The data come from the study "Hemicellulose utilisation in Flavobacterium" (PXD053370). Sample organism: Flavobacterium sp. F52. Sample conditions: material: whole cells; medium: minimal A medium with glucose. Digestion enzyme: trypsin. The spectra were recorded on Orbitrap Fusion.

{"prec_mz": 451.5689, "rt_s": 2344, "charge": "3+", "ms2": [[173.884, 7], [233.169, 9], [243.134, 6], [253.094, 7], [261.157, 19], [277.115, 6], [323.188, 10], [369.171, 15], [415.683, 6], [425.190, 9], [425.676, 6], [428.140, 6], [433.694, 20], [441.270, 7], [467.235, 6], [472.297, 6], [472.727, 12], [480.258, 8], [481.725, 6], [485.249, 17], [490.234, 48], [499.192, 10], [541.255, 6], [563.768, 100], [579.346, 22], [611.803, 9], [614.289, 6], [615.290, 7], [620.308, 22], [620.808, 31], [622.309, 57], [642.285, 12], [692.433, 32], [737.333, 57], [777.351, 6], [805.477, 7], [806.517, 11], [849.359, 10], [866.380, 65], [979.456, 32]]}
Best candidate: ILFLEDHYFR
Match confidence: almost certain
Alternatives: none found
Modified residues: none; Elemental formula: C66H93N15O16; Calculated monoisotopic mass: 1351.6925 Da; Matched intensity: 71%; Cleavages seen: 7 of 9; Observed mass: 1351.685 Da; Residues the ladder does not order: Y8-R10
Peak labels: 243.13 internal LE, 253.09 internal DH, 261.16 internal LF, 369.17 y5++, 433.69 y6++, 467.24 y3-H2O+, 481.73 y7-NH3++, 485.25 y3+, 490.23 y7++, 563.77 y8++, 611.80 y9-NH3++, 620.31 y9++, 620.81 y9++ isotope, 622.31 y4+, 737.33 y5+, 849.36 y6-NH3+, 866.38 y6+, 979.46 y7+